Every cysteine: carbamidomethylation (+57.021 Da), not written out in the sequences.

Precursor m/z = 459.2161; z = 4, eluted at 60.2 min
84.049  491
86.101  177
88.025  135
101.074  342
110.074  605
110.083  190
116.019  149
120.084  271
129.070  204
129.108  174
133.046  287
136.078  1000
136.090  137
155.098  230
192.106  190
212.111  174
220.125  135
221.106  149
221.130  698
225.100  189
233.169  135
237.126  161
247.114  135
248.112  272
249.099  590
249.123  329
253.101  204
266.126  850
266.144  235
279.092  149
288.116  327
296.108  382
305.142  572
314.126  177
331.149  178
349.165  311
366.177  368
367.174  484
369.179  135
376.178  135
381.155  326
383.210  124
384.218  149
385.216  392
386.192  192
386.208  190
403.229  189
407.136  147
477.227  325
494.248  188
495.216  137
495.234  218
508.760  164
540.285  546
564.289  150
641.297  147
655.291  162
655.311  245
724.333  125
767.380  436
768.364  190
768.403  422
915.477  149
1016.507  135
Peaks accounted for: 403.229 is y3 +QQK, 540.285 is y4 +H, 655.311 is y5 +D, 768.403 is y6 +L, 915.477 is y7 +F, 1016.507 is y8 +T, 508.760 is y8²⁺, 266.126 is b2 +HQ, 367.174 is b3 +T, 495.234 is b4 +Q, 386.208 is y3-NH3, 248.112 is b2-H2O, 249.099 is b2-NH3, 349.165 is b3-H2O, 477.227 is b4-H2O, 366.177 is internal LDH, 381.155 is internal DHQ, 110.074 is H immonium, 136.078 is Y immonium
Call: HQTQCYTFLDHQQK (prob. 99%)
Monoisotopic mass: 1832.8264 Da | Precursor mass error: +4.8 ppm | Intensity explained: 42% | Bond coverage: 9 of 13 | Protein: 3,4-dihydroxy-2-butanone 4-phosphate synthase (ribB, O25484) | Location: 220-233 | Species: Helicobacter pylori

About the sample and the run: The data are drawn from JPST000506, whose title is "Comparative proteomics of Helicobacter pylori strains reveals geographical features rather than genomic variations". Conditions of this sample: organism: Helicobacter pylori. The proteins had been digested by trypsin.